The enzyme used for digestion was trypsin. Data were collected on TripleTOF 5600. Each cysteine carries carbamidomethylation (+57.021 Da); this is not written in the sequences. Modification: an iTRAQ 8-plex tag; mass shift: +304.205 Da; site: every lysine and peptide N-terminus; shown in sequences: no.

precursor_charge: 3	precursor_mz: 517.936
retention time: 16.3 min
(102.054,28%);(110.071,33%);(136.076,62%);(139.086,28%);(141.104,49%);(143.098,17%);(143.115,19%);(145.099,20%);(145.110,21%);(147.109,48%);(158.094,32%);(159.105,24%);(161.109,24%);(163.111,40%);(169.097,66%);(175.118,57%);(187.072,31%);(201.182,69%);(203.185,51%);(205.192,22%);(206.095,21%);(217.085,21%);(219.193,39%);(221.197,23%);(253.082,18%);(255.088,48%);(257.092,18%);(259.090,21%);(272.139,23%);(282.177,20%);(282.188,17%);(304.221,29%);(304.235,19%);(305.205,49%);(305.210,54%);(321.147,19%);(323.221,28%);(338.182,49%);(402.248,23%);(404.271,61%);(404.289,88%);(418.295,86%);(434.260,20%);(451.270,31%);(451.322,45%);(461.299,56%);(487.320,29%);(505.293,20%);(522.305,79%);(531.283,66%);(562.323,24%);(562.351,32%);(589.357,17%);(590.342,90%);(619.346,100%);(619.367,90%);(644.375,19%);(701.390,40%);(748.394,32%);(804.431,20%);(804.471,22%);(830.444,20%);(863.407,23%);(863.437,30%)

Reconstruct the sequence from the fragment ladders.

At charge 3+, a precursor m/z of 517.936 gives a neutral mass of 1550.786 Da.

The y series goes from the C-terminus, and its starting value is water plus a proton (19.018):
y1 175.118: +156.100 = R
y2 338.182: +163.064 = Y
y3 451.270: +113.088 = L/I
y4 522.305: +71.035 = A
y5 619.346: +97.041 = P
y6 748.394: +129.048 = E
y7 863.437: +115.043 = D
Step from the last y ion to MH+: 688.36 = a gap of unknown composition

Take a proton (1.007) as the start and read the b series from the N-terminus:
b1 404.289: +403.282 = V with the terminal +304.21
b2 461.299: +57.010 = G
b3 590.342: +129.043 = E
b5 804.431: +214.089 = a gap, perhaps D + V

The complement of y 863.437 lies 99.02 from b 590.342: V

VGEVDEPAIYR matches; calculated mass 1550.825 Da. Telling L from I takes more than these masses.

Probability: 99%
Fragment assignments:
- y5+, 619.346
- b3+, 590.342
- b1+, 404.289
- y4+, 522.305
- immonium Y, 136.076
- y1+, 175.118
- b2+, 461.299
- tag ion, 305.210
- y2+, 338.182
- y1-NH3+, 158.094
- a3+, 562.351
- y6+, 748.394
- y3+, 451.270
- y7+, 863.437
- immonium E, 102.054
- b5+, 804.431